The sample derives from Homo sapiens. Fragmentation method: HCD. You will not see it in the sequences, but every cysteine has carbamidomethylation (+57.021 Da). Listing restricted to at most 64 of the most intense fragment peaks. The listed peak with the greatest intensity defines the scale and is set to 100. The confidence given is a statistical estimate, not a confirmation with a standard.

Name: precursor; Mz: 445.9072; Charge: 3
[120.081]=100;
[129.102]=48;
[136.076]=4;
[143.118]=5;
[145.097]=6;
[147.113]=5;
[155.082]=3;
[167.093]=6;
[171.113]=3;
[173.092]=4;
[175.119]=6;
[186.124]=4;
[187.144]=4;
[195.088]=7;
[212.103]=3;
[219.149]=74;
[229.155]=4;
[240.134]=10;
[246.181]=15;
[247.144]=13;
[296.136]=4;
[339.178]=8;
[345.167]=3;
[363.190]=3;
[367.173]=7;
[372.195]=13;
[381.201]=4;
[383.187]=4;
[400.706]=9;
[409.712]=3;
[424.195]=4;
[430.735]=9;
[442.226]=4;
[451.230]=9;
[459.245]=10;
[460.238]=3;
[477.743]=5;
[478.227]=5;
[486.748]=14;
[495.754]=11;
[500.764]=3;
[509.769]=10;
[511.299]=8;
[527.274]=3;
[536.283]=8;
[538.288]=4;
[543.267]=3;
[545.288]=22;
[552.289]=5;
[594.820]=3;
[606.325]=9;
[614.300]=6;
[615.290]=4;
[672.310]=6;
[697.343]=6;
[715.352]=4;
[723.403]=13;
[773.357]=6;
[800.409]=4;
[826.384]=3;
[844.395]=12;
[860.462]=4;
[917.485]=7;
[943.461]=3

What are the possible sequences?
1. FVATGHGKYEKV, probability 0.99

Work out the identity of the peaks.
Imm-F = 120.081, a2 = 219.149, y10++ = 545.288, y2 = 246.181, y6 = 723.403, b2 = 247.144, y8++ = 459.245, y9++ = 509.769, y7++ = 430.735, y10-H2O++ = 536.283, int. GH = 195.088, int. ATGH = 367.173, y8 = 917.485, int. GH-CO = 167.093, int. AT-CO = 145.097, int. GKYE = 478.227, int. VA-CO = 143.118, y2-NH3 = 229.155, Imm-Y = 136.076, y7 = 860.462, int. AT = 173.092, y4 = 538.288, int. TGH = 296.136, int. GK = 186.124, int. VA = 171.113, y9-H2O++ = 500.764, y11++ = 594.820, int. AT-H2O = 155.082

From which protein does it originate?
Lymphocyte-specific protein 1 (LSP1, P33241), residues 320 to 331.

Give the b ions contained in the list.
b2.